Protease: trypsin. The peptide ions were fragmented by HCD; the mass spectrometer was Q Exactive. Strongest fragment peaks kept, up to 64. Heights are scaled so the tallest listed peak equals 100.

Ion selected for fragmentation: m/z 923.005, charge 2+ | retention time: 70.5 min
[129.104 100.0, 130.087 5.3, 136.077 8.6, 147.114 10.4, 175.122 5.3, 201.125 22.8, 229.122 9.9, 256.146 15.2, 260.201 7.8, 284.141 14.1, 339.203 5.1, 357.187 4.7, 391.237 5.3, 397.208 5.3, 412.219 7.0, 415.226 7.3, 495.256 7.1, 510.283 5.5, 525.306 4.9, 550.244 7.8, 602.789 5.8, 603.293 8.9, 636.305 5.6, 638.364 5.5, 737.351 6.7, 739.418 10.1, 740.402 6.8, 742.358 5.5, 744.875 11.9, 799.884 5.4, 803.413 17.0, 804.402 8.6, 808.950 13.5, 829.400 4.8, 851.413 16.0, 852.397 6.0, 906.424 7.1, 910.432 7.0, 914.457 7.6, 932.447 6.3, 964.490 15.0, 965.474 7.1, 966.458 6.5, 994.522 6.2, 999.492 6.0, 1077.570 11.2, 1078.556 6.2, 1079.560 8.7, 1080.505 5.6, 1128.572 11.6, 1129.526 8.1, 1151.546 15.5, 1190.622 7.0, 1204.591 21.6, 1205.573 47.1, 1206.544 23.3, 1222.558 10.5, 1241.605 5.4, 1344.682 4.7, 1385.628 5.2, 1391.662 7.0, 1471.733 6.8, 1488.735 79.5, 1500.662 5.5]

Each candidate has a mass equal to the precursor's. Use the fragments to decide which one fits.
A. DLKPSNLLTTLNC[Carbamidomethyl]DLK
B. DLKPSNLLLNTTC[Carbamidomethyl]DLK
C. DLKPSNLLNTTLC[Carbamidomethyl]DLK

Best fit: B

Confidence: 0.95
Assignments:
y1+ 147.114
y2+ 260.201
y5+ 636.305
y6+ 737.351
y7+ 851.413
y8+ 964.490
y9+ 1077.570
y10+ 1190.622
y14++ 808.950
b2+ 229.122
y1-H2O+ 129.104
y1-NH3+ 130.087
y13-NH3+ 1471.733
b3-H2O+ 339.203
a2+ 201.125